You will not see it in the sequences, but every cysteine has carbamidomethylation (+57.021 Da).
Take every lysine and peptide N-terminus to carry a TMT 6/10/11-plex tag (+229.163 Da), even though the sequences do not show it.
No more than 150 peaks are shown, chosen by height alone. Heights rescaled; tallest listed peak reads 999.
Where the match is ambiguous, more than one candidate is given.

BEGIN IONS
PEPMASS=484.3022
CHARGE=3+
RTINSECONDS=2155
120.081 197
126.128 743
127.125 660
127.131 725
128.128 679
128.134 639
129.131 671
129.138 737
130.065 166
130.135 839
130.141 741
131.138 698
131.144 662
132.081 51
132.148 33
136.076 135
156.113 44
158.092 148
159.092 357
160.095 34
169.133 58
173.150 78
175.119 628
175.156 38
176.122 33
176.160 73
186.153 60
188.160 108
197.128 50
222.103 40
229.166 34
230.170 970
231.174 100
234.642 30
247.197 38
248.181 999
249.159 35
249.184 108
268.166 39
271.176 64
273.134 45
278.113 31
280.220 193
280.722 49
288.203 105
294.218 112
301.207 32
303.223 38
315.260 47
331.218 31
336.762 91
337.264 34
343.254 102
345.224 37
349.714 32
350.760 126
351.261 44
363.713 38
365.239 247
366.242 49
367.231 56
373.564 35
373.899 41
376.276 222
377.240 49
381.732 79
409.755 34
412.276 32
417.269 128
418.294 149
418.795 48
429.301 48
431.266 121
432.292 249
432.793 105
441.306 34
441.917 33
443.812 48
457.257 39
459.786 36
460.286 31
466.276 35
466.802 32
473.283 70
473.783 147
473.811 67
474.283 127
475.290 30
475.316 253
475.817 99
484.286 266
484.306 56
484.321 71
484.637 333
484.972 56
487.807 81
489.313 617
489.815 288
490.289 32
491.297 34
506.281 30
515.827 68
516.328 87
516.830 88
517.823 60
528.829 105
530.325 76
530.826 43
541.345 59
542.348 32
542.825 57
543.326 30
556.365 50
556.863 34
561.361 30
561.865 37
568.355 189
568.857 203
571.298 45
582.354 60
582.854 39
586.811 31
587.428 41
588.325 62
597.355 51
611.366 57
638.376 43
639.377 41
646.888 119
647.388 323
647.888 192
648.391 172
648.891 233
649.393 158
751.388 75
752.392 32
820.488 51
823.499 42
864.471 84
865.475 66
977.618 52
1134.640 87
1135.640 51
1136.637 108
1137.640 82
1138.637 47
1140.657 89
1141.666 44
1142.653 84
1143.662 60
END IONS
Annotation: 175.119 (y1+); 288.203 (y2+); 588.325 (y4+); 751.388 (y5+); 864.471 (y6+); 587.428 (b1+); 294.218 (b1++); 350.760 (b2++); 432.292 (b3++); 977.618 (b4+); 489.313 (b4++); 582.354 (b5++); 158.092 (y1-NH3+); 271.176 (y2-NH3+); 457.257 (y3-NH3+); 571.298 (y4-NH3+); 484.306 (precursor+++); 136.076 (Imm-Y); 159.092 (Imm-W); 230.170 (intact tag); 126.128 (reporter); 127.125 (reporter); 127.131 (reporter); 128.128 (reporter); 128.134 (reporter); 129.131 (reporter); 129.138 (reporter); 130.135 (reporter); 130.141 (reporter); 131.138 (reporter); 131.144 (reporter); 132.148 (reporter isotope); 160.095 (Imm-W isotope); 176.122 (y1+ isotope); 231.174 (intact tag isotope); 351.261 (b2++ isotope); 432.793 (b3++ isotope); 489.815 (b4++ isotope); 582.854 (b5++ isotope); 752.392 (y5+ isotope); 865.475 (y6+ isotope)
Peptide: KLYNWLR
Match probability: 0.99
Formula: C64[13C]8H113N15[15N]2O14
Error: -1.0 ppm
Intensity explained: 56%
Residues whose order the peaks leave open: none

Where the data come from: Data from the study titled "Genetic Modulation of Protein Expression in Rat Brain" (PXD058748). The specimen is from Rattus norvegicus. The sample: material: whole brain. Proteolytic enzyme: trypsin. Recorded with HCD fragmentation (instrument: Orbitrap Fusion).